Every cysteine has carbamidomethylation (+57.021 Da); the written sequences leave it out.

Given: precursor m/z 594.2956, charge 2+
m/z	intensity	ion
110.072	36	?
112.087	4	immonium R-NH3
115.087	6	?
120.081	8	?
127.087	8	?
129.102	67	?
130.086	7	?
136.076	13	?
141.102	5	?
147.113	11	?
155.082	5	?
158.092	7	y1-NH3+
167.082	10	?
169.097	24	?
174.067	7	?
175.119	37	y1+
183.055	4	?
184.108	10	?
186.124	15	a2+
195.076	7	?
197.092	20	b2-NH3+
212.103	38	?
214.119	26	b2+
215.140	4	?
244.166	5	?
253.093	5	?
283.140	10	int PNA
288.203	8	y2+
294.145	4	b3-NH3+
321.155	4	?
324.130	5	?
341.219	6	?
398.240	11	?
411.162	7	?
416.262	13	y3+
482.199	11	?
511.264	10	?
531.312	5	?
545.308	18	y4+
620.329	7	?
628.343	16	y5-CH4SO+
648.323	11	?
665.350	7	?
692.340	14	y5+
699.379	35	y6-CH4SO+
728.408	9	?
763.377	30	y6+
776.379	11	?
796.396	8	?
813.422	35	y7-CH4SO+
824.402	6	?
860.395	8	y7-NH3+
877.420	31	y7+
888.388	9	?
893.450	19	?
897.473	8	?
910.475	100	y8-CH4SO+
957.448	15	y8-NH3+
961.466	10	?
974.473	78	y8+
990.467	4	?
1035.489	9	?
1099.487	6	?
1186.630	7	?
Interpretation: VNPNAM[Oxidation]EQIR [99%]
Formula: C48H82N16O17S
Theoretical neutral mass: 1186.5765 Da
Share of listed intensity explained: 53%
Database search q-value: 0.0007

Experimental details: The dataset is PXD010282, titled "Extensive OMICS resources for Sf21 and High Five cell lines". Species in the dataset: Spodoptera frugiperda and Trichoplusia ni. Conditions of this sample: strain: Sf21; material: cells; extract: tryptic peptides, high pH reversed-phase prefractionated; method: MaxQuant Andromeda peak list, HCD FTMS. The protein sample was treated with trypsin for digestion. The software merged each recognised isotope cluster into one peak at charge 1.